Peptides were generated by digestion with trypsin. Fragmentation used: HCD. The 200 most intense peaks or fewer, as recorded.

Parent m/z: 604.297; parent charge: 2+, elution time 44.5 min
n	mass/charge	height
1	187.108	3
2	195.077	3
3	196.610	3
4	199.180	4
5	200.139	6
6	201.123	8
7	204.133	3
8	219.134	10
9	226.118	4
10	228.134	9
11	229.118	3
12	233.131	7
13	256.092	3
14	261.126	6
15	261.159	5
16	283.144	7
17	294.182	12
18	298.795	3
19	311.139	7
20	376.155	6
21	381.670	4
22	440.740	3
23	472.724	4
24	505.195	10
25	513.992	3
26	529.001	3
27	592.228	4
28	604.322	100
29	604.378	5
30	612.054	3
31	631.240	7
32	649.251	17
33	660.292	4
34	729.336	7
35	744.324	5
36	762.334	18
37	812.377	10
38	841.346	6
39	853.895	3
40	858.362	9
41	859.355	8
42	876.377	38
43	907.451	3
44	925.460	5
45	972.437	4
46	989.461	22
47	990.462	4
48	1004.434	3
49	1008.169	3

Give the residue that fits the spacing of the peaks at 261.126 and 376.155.
The peaks are 115.029 apart, matching aspartate (D) with residue mass 115.027.

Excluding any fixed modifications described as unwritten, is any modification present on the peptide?
Yes, modified as follows: oxidation on M1.

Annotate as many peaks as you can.
y2 +IS 219.134; b2 +M(ox)L 261.126; b3 +D 376.155; b4 +E 505.195; b5 +S 592.228; b6 +G 649.251; b7 +L 762.334; b8 +N 876.377; b9 +L 989.461; y2-H2O 201.123; b6-H2O 631.240; b7-H2O 744.324; b8-CH4SO 812.377; b8-H2O 858.362; b8-NH3 859.355; b9-CH4SO 925.460; b9-NH3 972.437; a2 233.131; int LN-CO 200.139; int LN 228.134; int LD 229.118; b9 iso1 990.462

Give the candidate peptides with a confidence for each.
M(ox)LDESGLNLIS (0.99)

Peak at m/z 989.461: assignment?
m/z 989.461, ion b9, the first 9 residues (MLDESGLNL), charge 1+.

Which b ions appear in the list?
b2, b3, b4, b5, b6, b7, b8 and b9.

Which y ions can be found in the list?
y2.

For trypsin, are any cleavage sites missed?
No missed cleavages.